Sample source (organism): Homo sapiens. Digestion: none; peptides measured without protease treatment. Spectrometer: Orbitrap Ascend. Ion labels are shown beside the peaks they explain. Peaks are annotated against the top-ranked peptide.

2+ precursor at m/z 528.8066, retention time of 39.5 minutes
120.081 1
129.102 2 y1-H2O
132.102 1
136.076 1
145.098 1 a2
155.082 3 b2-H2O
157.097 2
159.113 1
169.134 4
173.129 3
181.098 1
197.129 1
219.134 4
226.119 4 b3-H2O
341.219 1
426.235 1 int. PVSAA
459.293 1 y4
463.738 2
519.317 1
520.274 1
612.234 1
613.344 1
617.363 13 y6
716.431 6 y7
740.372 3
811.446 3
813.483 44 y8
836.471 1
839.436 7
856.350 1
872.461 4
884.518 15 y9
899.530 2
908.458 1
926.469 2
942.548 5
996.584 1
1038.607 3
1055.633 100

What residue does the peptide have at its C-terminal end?
It is lysine (K).

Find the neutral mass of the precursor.
1055.599 Da; that is (m/z − 1.00728) times 2.

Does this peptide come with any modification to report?
No reportable modification.

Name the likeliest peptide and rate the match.
1) ATAPVSAAQLK (confidence 99%)

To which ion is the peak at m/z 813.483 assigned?
The peak at m/z 813.483 is the ion y8, which here means the last 8 residues (PVSAAQLK), charge 1+.

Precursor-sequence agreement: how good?
We calculate m/z 528.8060, so the error is +1.1 ppm.

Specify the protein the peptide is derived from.
APOBEC1 complementation factor (A1CF, Q9NQ94), residues 551 to 561.

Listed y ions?
y4, y6, y7, y8 and y9.